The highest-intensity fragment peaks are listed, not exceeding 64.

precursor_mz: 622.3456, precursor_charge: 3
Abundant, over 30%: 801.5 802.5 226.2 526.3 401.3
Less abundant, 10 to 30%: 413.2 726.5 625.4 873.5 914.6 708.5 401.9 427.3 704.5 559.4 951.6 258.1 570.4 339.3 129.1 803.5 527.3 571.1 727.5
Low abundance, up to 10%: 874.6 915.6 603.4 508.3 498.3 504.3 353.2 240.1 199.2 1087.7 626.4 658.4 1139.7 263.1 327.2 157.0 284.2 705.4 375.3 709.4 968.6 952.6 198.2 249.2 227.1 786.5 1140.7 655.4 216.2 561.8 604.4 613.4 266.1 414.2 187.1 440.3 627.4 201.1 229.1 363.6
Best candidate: PSVEIVTPQLPTVEVEK
Match probability: 0.99
Mods: none
Calculated monoisotopic mass: 1864.0193 Da
Precursor error: -2.3 ppm
Share of listed intensity explained: 62%
Bond coverage: 11 of 16
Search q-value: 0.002
From protein: Periaxin (Prx, O55103)
Location: 847-863
Annotated peaks:
m/z 129.1: y1-H2O
m/z 266.1: b3-H2O
m/z 284.2: b3
m/z 375.3: y3
m/z 401.3: y7²⁺
m/z 413.2: b4
m/z 414.2: b4 13C
m/z 498.3: a5
m/z 504.3: y4
m/z 508.3: b5-H2O
m/z 526.3: b5
m/z 527.3: b5 13C
m/z 570.4: y10²⁺
m/z 603.4: y5
m/z 625.4: b6
m/z 626.4: b6 13C
m/z 704.5: y6
m/z 705.4: y6 13C
m/z 708.5: b7-H2O
m/z 709.4: b7-H2O 13C
m/z 726.5: b7
m/z 727.5: b7 13C
m/z 786.5: b15-H2O²⁺
m/z 801.5: y7
m/z 802.5: y7 13C
m/z 914.6: y8
m/z 915.6: y8 13C
m/z 951.6: b9
m/z 952.6: b9 13C
m/z 1139.7: y10
m/z 1140.7: y10 13C

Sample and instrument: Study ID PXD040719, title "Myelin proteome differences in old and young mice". The sample was obtained from Mus musculus. Recorded for this sample: strain: C57BL/6J; material: sciatic nerve myelin fraction (pooled nerves); extract: myelin isolated by sucrose gradient ultracentrifugation. The peptides result from digestion with trypsin. Instrument = Orbitrap Fusion Lumos; fragmentation = HCD. The fragment scans are low resolution (about ±0.5 m/z).